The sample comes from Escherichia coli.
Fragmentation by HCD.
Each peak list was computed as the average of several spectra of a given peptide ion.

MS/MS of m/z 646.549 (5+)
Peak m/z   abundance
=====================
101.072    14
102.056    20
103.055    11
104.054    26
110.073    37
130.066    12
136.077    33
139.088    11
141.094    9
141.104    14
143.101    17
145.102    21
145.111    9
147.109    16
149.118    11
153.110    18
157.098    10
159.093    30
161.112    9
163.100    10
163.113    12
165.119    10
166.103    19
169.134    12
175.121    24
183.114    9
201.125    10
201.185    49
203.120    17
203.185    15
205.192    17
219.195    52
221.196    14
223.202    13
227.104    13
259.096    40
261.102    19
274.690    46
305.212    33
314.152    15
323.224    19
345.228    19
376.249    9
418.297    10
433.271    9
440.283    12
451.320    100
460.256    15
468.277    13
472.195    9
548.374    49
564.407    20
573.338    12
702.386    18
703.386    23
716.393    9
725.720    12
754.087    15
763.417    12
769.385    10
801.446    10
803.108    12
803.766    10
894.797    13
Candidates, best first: {"[iTRAQ8plex]-YWDVELREIPMRPGQLFMDPK[iTRAQ8plex]": "highly likely, 90%"}
Modified residues: an iTRAQ 8-plex tag on the N-terminus and an iTRAQ 8-plex tag on K21
Molecular formula: C134[13C]14H230N36[15N]2O38S2
Calculated monoisotopic mass: 3227.7085 Da
Bond coverage: 6 of 20
Residues the ladder does not order: W2-D3, V4-Q15, F17-D19
Fragment annotation: 451.320 is y1, 548.374 is y2, 274.690 is y2++, 468.277 is b1, 769.385 is b3, 725.720 is b15+++, 763.417 is b16+++, 440.283 is a1, 101.072 is Imm-Q, 102.056 is Imm-E, 104.054 is Imm-M, 136.077 is Imm-Y, 159.093 is Imm-W, 305.212 is tag ion